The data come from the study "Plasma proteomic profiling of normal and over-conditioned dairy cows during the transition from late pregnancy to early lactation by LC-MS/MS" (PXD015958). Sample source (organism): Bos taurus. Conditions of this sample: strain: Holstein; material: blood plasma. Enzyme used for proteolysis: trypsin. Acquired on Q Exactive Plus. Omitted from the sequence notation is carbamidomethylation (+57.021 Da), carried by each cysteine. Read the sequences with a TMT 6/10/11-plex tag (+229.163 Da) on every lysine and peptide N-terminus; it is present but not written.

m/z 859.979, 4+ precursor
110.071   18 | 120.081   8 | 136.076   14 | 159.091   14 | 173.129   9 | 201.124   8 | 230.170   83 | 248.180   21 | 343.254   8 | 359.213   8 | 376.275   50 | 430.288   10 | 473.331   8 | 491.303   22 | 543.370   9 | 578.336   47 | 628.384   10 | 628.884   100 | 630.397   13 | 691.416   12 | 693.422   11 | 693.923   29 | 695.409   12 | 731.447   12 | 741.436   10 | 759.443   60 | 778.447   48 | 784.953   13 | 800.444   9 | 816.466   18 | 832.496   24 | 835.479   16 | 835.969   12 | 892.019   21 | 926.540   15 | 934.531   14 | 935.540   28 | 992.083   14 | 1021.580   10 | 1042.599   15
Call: ESGPSLVKPSQTLSLTCTASGVSLSDK (very high, 99%)
Modified residues: only the fixed ones
Chemical formula: C139[13C]12H257N34[15N]3O50S
Calculated monoisotopic mass: 3435.8739 Da
Backbone bonds with an ion: 16 of 26
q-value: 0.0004
Organism: Bos taurus
Measured neutral mass: 3435.887 Da
Order not shown by the fragments: S2-L6, V7-K8, P9-Q11, C17-A19, G21-V22
Peak assignments:
- 173.129: internal SL-CO
- 201.124: internal SL
- 230.170: tag ion
- 359.213: b1
- 376.275: y1
- 491.303: y2
- 578.336: y3
- 628.884: b8^2
- 691.416: y4
- 778.447: y5
- 784.953: b11^2
- 800.444: b6
- 835.479: b12^2
- 892.019: b13^2
- 926.540: b14-H2O^2
- 934.531: y7
- 935.540: b14^2
- 992.083: b15^2
- 1021.580: y8
- 1042.599: b16^2